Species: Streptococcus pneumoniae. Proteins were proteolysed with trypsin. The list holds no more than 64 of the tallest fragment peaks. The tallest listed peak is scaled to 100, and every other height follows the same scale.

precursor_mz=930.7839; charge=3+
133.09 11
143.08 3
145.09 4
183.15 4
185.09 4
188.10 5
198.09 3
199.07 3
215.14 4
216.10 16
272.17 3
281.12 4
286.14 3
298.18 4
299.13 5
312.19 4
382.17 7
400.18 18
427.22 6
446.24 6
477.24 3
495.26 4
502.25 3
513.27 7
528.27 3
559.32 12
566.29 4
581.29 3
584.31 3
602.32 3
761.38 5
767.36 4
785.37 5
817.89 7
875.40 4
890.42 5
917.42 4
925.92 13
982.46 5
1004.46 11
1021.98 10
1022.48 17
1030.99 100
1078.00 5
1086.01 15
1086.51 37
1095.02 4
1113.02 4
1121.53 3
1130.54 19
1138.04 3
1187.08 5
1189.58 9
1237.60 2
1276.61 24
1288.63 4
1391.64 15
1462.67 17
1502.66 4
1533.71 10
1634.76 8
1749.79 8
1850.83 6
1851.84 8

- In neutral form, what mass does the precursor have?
  In daltons, 2789.330, from (m/z − 1.00728) × 3.

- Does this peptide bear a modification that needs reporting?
  No, there is none to report.

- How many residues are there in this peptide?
  It contains 27 residues.

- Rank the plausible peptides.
  NTTTLAQPLTDTAADSGKNESDISSPR
Confidence: 99%
Lower-ranked matches: none close

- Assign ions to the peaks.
  y2 at 272.17, y4 at 446.24, y5 at 559.32, y7 at 761.38, y8 at 890.42, y9 at 1004.46, y11 at 1189.58, y12 at 1276.61, y13 at 1391.64, y14 at 1462.67, y15 at 1533.71, y15++ at 767.36, y16 at 1634.76, y16++ at 817.89, y17 at 1749.79, y17++ at 875.40, y18 at 1850.83, y18++ at 925.92, y19++ at 982.46, y20++ at 1030.99, y21++ at 1095.02, y22++ at 1130.54, y23++ at 1187.08, y24++ at 1237.60, b2 at 216.10, b6 at 602.32, y20-H2O++ at 1021.98, y20-NH3++ at 1022.48, y21-H2O++ at 1086.01, y21-NH3++ at 1086.51, y22-H2O++ at 1121.53, b2-H2O at 198.09, b2-NH3 at 199.07, b3-H2O at 299.13, b4-H2O at 400.18, b5-H2O at 513.27, b6-H2O at 584.31, a2 at 188.10, internal AA at 143.08, internal SP at 185.09, internal TL at 215.14, internal PLT at 312.19, internal PLTD at 427.22, internal PLTDT at 528.27, y18 isotope at 1851.84

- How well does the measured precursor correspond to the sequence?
  The calculated value is m/z 930.7845, and the resulting error is -0.6 ppm.

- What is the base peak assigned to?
  m/z 1030.99, ion y20++, the last 20 residues (PLTDTAADSGKNESDISSPR), charge 2+.